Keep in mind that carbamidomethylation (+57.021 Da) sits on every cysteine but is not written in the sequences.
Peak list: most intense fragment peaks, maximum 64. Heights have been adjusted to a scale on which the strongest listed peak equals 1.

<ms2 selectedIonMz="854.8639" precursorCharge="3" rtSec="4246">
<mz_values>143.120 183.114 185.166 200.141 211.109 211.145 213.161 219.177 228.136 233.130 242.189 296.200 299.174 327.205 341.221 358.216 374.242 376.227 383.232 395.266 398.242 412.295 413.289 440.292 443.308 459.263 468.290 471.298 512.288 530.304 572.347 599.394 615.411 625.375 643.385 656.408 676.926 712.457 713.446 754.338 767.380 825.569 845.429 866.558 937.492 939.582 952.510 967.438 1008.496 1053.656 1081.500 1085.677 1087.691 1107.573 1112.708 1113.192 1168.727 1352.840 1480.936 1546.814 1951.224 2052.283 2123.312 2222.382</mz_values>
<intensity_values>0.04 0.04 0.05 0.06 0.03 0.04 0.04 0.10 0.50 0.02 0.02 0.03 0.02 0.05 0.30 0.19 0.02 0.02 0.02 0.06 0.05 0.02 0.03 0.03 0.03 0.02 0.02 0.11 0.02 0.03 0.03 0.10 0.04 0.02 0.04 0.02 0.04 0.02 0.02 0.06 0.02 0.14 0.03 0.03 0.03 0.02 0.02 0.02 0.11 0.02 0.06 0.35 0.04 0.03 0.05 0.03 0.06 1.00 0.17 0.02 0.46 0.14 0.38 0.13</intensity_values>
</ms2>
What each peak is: y3 = 374.242, y7 = 825.569, y7^2+ = 413.289, y9 = 1085.677, y12 = 1352.840, y12^2+ = 676.926, y13 = 1480.936, y17 = 1951.224, y18 = 2052.283, y19 = 2123.312, y20 = 2222.382, b2 = 228.136, b3 = 341.221, b4 = 440.292, y19-NH3^2+ = 1053.656, b2-NH3 = 211.109, a2 = 200.141, a4 = 412.295, internal LV-CO = 185.166, internal PL = 211.145, internal LV = 213.161, internal LK = 242.189, internal NLV = 327.205, internal PLF = 358.216, internal ATPL = 383.232, internal NLVA = 398.242, internal TPLF = 459.263, internal PLFL = 471.298, internal PLFLK = 599.394
Best hit: LNLVATPLFLKPGIPYPIK(me)VQVK
Match probability: 75%
Also possible: LNLVATPLFLKPGIPYPIKVQVK(me) (confidence 10%)
From protein: Complement C5 (C5, P01031); Position in protein: 354-376; Organism: Homo sapiens

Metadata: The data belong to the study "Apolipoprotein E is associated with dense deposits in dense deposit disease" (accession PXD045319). Organism(s): Homo sapiens. Sample details: material: laser-microdissected glomeruli (FFPE kidney biopsy); clinical group: dense deposit disease. Enzyme used for proteolysis: trypsin.